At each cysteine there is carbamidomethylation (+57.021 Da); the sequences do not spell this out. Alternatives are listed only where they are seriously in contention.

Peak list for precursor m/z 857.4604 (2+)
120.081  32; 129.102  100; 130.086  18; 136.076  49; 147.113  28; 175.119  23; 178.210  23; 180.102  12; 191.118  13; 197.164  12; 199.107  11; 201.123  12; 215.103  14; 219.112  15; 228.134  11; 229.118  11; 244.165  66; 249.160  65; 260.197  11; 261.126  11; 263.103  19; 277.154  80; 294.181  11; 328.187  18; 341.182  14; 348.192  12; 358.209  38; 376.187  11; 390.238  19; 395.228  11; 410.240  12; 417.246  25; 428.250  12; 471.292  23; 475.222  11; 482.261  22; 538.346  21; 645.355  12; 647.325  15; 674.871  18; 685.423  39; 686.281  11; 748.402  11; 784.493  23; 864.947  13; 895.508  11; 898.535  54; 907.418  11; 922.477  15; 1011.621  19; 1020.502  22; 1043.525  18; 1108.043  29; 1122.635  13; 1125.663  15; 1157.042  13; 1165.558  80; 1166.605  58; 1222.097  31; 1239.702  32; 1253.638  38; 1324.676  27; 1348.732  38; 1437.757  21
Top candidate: VDLM(ox)NNINVTIINPK
Certainty: fairly high
Also possible: -
Modified residues: oxidation on M4
Formula: C74H128N20O24S
Theoretical neutral mass: 1712.9131 Da
Explained intensity: 34%
Residues the ladder does not order: V1-D2, T10-I11
Peaks accounted for: 147.113 y1, 244.165 y2, 358.209 y3, 471.292 y4, 685.423 y6, 784.493 y7, 898.535 y8, 1011.621 y9, 1125.663 y10, 1239.702 y11, 215.103 b2, 328.187 b3, 475.222 b4, 129.102 y1-H2O, 130.086 y1-NH3, 341.182 y3-NH3, 686.281 b6-NH3, 428.250 internal INVT

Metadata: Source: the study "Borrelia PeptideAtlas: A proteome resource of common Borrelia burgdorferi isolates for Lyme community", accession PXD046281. Source species: Borreliella burgdorferi. Experimental condition: run type: fraction series; strain: B31-5A4; extract: total proteome, high pH reversed-phase fractionation; fraction: fraction 10.